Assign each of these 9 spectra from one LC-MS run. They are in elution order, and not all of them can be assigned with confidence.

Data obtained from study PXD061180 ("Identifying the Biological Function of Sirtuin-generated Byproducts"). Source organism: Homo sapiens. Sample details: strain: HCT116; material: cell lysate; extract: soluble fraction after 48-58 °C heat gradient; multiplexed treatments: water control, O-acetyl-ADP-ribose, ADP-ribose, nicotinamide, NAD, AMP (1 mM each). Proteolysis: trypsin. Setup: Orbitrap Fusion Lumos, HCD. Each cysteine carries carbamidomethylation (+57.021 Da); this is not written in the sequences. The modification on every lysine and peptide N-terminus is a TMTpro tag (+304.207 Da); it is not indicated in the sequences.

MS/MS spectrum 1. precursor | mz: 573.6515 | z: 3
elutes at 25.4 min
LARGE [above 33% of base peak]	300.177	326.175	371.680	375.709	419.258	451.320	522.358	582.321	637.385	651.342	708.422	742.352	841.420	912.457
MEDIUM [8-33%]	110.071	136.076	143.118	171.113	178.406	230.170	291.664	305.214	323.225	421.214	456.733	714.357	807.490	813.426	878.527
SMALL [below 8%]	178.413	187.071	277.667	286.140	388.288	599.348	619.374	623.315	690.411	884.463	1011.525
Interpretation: NYCVAVADAK (confidence 0.99)
Matched intensity: 65%
Bond coverage: 9 of 9
Source protein: Protein SGT1 homolog (SUGT1, Q9Y2Z0)
Protein positions: 60-69
Protein's organism: Homo sapiens
Specificity: one end was not made by the enzyme
Peaks accounted for: 136.076: imm(Y), 143.118: internal VA-CO, 171.113: internal VA, 187.071: internal AD, 286.140: internal VAD, 305.214: tag ion, 419.258: b1, 451.320: y1, 522.358: y2, 582.321: b2, 619.374: y3-H2O, 637.385: y3, 690.411: y4-H2O, 708.422: y4, 714.357: a3, 742.352: b3, 807.490: y5, 813.426: a4, 841.420: b4, 878.527: y6, 884.463: a5, 912.457: b5, 1011.525: b6

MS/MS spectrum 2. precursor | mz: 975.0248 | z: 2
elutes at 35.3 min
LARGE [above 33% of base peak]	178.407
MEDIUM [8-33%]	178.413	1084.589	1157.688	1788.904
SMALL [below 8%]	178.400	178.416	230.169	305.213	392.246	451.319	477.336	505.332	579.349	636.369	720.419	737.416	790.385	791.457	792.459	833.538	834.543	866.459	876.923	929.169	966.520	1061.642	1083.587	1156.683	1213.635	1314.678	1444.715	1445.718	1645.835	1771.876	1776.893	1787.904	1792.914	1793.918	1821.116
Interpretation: SIMTEPQITQVNQR (confidence 0.70)
Peaks accounted for: 305.213: tag ion, 392.246: b1, 477.336: a2, 505.332: b2, 636.369: b3, 737.416: b4, 866.459: b5, 1083.587: y9, 1084.589: y9 M+1, 1444.715: y12

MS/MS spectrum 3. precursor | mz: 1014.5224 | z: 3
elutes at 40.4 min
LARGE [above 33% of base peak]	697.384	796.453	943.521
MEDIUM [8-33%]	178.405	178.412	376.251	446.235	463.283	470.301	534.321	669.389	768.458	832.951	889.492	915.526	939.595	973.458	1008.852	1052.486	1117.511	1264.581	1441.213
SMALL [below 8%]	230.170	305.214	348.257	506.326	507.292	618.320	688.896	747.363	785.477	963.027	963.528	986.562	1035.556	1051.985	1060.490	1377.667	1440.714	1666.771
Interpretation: AMKPPGGESSNLFGSPEEATPSSR (confidence 0.99)
Matched intensity: 34%
Bond coverage: 12 of 23
Source protein: Jupiter microtubule associated homolog 2 (JPT2, Q9H910)
Protein positions: 16-39
Protein's organism: Homo sapiens
Peaks accounted for: 305.214: tag ion, 348.257: a1, 376.251: b1, 446.235: y4, 470.301: b3^2, 507.292: b2, 618.320: y6, 688.896: b8^2, 747.363: y7, 832.951: b11^2, 889.492: b12^2, 939.595: b3, 963.027: b13^2, 963.528: b13^2 M+1, 973.458: y9, 1008.852: prec-NH3^3, 1051.985: y21^2, 1052.486: y21^2 M+1, 1060.490: y10, 1117.511: y11, 1264.581: y12, 1377.667: y13

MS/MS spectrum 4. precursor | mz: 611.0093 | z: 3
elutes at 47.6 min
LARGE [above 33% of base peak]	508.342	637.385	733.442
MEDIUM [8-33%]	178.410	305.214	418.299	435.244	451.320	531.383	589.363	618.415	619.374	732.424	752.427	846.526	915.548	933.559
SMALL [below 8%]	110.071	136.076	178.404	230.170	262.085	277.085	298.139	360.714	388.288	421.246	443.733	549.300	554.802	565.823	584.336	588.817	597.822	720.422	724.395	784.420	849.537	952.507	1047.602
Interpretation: LISDLSNM[+15.9949]EGK (confidence 0.99)
Matched intensity: 71%
Bond coverage: 10 of 10
Source protein: Nardilysin (NRDC, O43847)
Protein positions: 126-136
Protein's organism: Homo sapiens
Specificity: one end was not made by the enzyme
Peaks accounted for: 262.085: internal NM[+15.9949], 277.085: internal M[+15.9949]E, 305.214: tag ion, 418.299: b1, 451.320: y1, 508.342: y2, 531.383: b2, 618.415: b3, 619.374: y3-H2O, 637.385: y3, 720.422: y4-CH4SO, 733.442: b4, 784.420: y4, 846.526: b5, 915.548: b6-H2O, 933.559: b6, 1047.602: b7

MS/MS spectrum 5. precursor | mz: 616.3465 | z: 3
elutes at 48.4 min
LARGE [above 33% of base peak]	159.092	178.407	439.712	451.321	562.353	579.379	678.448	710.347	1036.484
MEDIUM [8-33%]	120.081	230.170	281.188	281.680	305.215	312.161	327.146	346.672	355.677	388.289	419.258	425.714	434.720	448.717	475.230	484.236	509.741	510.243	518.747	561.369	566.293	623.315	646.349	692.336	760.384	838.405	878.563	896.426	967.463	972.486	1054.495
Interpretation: NM[+15.9949]GSWASLVQK at M+2 (confidence 0.99)
Matched intensity: 69%
Bond coverage: 10 of 10
Source protein: Bromodomain-containing protein 4 (BRD4, O60885)
Protein positions: 1198-1208
Protein's organism: Homo sapiens
Peaks accounted for: 159.092: imm(W), 281.680: y2-NH3^2, 305.215: tag ion, 419.258: b1, 451.321: y1, 561.369: y2-H2O, 562.353: y2-NH3, 566.293: b2, 579.379: y2, 623.315: b3, 646.349: b4-CH4SO, 678.448: y3, 692.336: b4-H2O, 710.347: b4, 878.563: y5, 896.426: b5, 967.463: b6, 1036.484: b7-H2O, 1054.495: b7

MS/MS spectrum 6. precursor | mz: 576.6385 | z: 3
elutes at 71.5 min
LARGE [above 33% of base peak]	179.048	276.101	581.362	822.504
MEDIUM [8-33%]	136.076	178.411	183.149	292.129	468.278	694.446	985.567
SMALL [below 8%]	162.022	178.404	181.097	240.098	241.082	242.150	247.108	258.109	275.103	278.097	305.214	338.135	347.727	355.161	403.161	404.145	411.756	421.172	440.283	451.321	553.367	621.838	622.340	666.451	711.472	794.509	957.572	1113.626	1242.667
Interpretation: YLLQYQEPIPC (confidence 0.99)
Matched intensity: 84%
Bond coverage: 9 of 10
Source protein: Proteasome subunit alpha type-4 (PSMA4, P25789)
Protein positions: 97-107
Protein's organism: Homo sapiens
Specificity: one end was not made by the enzyme
Peaks accounted for: 136.076: imm(Y), 179.048: y1, 240.098: internal QE-H2O, 242.150: internal LQ, 258.109: internal QE, 276.101: y2, 292.129: internal QY, 305.214: tag ion, 355.161: internal QEP, 403.161: internal YQE-H2O, 421.172: internal YQE, 440.283: a1, 468.278: b1, 553.367: a2, 581.362: b2, 666.451: a3, 694.446: b3, 794.509: a4, 822.504: b4, 957.572: a5, 985.567: b5, 1113.626: b6, 1242.667: b7

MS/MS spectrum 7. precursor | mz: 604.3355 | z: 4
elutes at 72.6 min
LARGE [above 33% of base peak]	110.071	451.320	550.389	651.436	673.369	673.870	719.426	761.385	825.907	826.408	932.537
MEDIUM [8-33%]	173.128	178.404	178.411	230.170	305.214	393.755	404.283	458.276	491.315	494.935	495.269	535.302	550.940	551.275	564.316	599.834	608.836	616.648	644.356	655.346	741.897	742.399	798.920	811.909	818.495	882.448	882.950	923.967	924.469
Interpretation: VSLDVNHFAPDELTVK with a sodium ion in place of a proton (+21.982 Da) (unlocalised) (confidence 0.90)
Source protein: Heat shock protein beta-1 (HSPB1, P04792)
Protein positions: 97-112
Protein's organism: Homo sapiens
Peaks accounted for: 110.071: imm(H), 305.214: tag ion, 404.283: b1, 451.320: y1, 491.315: b2, 494.935: y10^3, 495.269: y10^3 M+1, 535.302: b7^2, 550.389: y2, 564.316: y7^2, 599.834: y8^2, 608.836: b8^2, 644.356: b9^2, 651.436: y3, 673.369: y9^2, 673.870: y9^2 M+1, 719.426: b4, 741.897: y10^2, 742.399: y10^2 M+1, 761.385: b11^2, 798.920: y11^2, 818.495: b5, 825.907: b12^2, 826.408: b12^2 M+1, 882.448: b13^2, 882.950: b13^2 M+1, 923.967: b14-H2O^2, 924.469: b14-H2O^2 M+1, 932.537: b6

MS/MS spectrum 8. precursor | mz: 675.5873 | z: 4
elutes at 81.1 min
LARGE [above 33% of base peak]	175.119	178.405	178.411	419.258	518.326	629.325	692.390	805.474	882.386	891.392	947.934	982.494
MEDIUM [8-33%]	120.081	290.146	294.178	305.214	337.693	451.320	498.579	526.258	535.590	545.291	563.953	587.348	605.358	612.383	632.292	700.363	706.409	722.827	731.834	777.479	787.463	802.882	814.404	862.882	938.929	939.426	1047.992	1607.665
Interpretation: NVSSILGFDSNQLPANAPIEDR plus a calcium ion in place of two protons (+37.947 Da), site not determined (confidence 0.90)
Source protein: [Pyruvate dehydrogenase [acetyl-transferring]]-phosphatase 1, mitochondrial (PDP1, Q9P0J1)
Protein positions: 105-126
Protein's organism: Homo sapiens
Peaks accounted for: 120.081: imm(F), 175.119: y1, 290.146: y2, 305.214: tag ion, 419.258: b1, 518.326: b2, 587.348: b3-H2O, 605.358: b3, 629.325: y5, 692.390: b4, 700.363: y6, 777.479: a5, 787.463: b5-H2O, 805.474: b5, 814.404: y7, 862.882: y15^2, 882.386: y16-H2O^2, 891.392: y16^2, 938.929: y17-H2O^2, 939.426: y17-NH3^2, 947.934: y17^2, 982.494: y9, 1047.992: y19^2

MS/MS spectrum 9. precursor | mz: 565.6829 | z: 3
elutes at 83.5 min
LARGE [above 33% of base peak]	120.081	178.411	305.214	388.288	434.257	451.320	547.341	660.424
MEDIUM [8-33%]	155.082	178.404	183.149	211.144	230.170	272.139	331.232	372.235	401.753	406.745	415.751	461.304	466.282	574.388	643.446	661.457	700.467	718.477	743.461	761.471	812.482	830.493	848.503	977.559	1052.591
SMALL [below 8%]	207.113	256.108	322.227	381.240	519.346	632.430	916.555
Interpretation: not identified